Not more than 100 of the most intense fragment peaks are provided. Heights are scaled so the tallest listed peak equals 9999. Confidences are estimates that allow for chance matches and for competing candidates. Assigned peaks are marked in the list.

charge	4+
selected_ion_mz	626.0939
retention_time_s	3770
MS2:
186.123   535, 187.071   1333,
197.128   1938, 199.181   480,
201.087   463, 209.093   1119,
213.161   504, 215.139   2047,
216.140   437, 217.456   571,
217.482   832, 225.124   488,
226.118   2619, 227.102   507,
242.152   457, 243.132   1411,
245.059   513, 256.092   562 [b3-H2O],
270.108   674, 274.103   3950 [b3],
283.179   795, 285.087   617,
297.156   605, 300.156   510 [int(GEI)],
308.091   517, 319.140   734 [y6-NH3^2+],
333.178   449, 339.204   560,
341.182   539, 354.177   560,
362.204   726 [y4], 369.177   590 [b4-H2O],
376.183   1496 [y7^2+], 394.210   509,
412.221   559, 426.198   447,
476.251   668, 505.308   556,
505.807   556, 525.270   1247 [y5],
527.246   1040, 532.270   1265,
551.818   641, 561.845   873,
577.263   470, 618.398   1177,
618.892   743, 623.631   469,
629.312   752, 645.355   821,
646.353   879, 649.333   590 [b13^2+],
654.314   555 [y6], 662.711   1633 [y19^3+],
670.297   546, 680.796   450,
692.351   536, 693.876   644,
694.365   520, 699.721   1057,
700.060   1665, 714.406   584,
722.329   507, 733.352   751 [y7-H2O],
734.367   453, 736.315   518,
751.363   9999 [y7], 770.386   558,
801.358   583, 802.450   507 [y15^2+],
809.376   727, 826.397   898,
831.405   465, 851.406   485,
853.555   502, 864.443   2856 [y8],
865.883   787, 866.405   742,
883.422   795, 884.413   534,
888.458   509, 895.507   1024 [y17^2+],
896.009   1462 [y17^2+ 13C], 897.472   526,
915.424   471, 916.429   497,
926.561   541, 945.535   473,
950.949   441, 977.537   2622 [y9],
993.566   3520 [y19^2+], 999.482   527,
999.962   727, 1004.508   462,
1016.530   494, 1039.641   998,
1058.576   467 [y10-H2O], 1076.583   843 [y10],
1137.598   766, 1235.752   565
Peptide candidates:
1. SGEIEPVSVKVGDKVLLPEYGGTK [0.99]
Modifications: none | Molecular formula: C112H185N27O37 | Monoisotopic mass: 2500.3425 Da | Precursor error: +1.6 ppm | Backbone bonds with an ion: 12 of 23 | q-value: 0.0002 | Precursor neutral mass: 2500.346 Da | Order taken from the database: S1-E3, I4-E5, P6-V7, S8-V9, K10-D13, G21-K24

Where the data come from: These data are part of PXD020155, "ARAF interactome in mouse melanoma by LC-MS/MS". Sample: Mus musculus. NP40 lysis; anti-ARAF immunoprecipitation with protein-A magnetic beads; on-bead trypsin/LysC digestion; C18 StageTip desalting; nanoLC on a 50 cm C18 column; Q Exactive HF-X, data-dependent top-20 HCD, label-free. Conditions of this sample: strain: NRAS-mutated mouse melanoma cells; material: cultured melanoma cells; medium: HAM F-12 with 10% fetal bovine serum; extract: anti-ARAF immunoprecipitation, on-bead tryptic digest. Protein digestion was performed with trypsin. Setup: Q Exactive HF-X, HCD.